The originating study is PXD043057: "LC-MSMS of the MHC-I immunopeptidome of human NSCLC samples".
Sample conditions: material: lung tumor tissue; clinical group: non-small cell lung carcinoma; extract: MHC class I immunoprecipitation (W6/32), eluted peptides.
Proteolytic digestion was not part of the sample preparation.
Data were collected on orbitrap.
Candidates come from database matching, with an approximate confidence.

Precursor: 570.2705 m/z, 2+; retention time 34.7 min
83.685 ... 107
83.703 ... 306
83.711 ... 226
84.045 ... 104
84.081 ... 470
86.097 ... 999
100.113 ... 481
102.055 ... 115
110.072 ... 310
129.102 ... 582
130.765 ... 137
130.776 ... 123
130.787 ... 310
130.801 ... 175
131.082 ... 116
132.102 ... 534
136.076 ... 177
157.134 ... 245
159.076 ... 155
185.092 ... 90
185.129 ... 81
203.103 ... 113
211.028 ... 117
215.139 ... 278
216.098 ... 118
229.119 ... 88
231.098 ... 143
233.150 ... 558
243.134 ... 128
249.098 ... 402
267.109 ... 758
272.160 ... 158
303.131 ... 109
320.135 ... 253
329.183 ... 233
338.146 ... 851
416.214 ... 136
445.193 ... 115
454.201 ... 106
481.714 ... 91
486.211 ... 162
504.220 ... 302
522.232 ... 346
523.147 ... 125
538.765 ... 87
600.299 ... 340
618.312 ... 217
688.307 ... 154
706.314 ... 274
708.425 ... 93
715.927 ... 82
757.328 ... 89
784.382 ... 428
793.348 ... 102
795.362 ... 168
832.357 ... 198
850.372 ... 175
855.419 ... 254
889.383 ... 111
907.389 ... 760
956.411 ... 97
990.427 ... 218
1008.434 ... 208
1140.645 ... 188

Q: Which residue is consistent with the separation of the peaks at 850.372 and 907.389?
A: gap=57.017; residue=glycine (G); residue mass=57.021

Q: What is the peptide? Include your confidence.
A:
1. EHAPSPSSGGTL (almost certain, 99%)

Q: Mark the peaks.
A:
86.10: imm(L/I)
338.15: b3
907.39: b10
267.11: b2
233.15: y2
132.10: y1
784.38: y9-H2O
249.10: b2-H2O
522.23: b5
600.30: y7-H2O
110.07: imm(H)
504.22: b5-H2O
215.14: y2-H2O
706.31: b7
855.42: y10-H2O
320.14: b3-H2O
329.18: y4-H2O
990.43: b11-H2O
618.31: y7
1008.43: b11
832.36: b9-H2O
850.37: b9
272.16: y3-H2O
159.08: int. GT
688.31: b7-H2O
416.21: y5-H2O
216.10: int. GGT
131.08: int. GT-CO
102.06: a1
445.19: b10-H2O²⁺
889.38: b10-H2O
303.13: int. SGGT
454.20: b10²⁺
84.05: imm(E-H2O)
793.35: b8
185.09: int. PS

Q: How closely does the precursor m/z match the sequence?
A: Taking 570.2700 as the calculated m/z, the error equals +0.9 ppm.

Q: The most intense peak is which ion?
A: m/z 86.097 represents imm(L/I), namely the immonium ion of leucine or isoleucine.

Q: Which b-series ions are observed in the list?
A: b2, b3, b5, b7, b8, b9, b10 and b11.

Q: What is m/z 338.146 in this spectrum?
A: m/z: 338.146 | Ion: b3 | Description: the first 3 residues (EHA), charge 1+